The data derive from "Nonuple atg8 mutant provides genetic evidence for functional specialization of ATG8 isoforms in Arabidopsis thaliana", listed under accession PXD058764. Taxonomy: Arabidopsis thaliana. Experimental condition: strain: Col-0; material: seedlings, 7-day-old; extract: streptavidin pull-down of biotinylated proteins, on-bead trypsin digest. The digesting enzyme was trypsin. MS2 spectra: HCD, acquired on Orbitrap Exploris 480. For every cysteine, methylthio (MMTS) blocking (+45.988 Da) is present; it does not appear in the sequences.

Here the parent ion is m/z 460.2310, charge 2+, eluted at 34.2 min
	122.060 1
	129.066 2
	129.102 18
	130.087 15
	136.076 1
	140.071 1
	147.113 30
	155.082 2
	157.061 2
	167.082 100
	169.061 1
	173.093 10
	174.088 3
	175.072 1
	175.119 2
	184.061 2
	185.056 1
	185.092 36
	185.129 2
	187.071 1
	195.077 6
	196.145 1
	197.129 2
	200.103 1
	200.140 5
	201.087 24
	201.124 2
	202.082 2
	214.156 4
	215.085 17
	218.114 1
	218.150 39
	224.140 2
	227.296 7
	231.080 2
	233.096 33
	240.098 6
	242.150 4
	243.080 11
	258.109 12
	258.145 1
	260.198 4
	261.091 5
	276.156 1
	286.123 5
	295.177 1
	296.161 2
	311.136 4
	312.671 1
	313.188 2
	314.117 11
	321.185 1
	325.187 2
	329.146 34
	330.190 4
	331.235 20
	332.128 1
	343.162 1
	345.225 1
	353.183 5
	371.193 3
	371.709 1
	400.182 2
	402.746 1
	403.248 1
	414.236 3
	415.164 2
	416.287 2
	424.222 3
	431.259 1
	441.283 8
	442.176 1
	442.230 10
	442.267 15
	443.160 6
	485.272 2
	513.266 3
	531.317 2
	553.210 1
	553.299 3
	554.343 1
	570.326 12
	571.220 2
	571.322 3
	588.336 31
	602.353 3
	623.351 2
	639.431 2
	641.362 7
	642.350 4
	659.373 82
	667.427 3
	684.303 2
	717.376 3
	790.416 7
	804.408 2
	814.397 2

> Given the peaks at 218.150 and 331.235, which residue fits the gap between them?
Between the peaks lies a gap of 113.085, matching leucine or isoleucine (L/I), for which the residue mass is 113.084.

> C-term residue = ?
Lysine [K].

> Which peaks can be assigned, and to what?
147.113 → y1
218.150 → y2
331.235 → y3
588.336 → y5
659.373 → y6
330.190 → y6++
790.416 → y7
261.091 → b2
332.128 → b3
129.102 → y1-H2O
130.087 → y1-NH3
200.140 → y2-H2O
201.124 → y2-NH3
441.283 → y4-H2O
442.267 → y4-NH3
570.326 → y5-H2O
641.362 → y6-H2O
642.350 → y6-NH3
321.185 → y6-H2O++
243.080 → b2-H2O
314.117 → b3-H2O
443.160 → b4-H2O
571.220 → b5-H2O
684.303 → b6-H2O
233.096 → a2
173.093 → internal AE-CO
185.129 → internal IA
201.087 → internal AE
214.156 → internal QI-CO
240.098 → internal EQ-H2O
242.150 → internal QI
258.109 → internal EQ
311.136 → internal AEQ-H2O
313.188 → internal QIA
329.146 → internal AEQ
353.183 → internal EQI-H2O
371.193 → internal EQI
442.230 → internal AEQI

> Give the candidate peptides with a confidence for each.
1. EMAEQIAK 0.98

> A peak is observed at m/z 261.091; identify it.
The ion at m/z 261.091 is b2, corresponding to the first 2 residues (EM), charge 1+.

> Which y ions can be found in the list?
y1, y2, y3, y5, y6 and y7.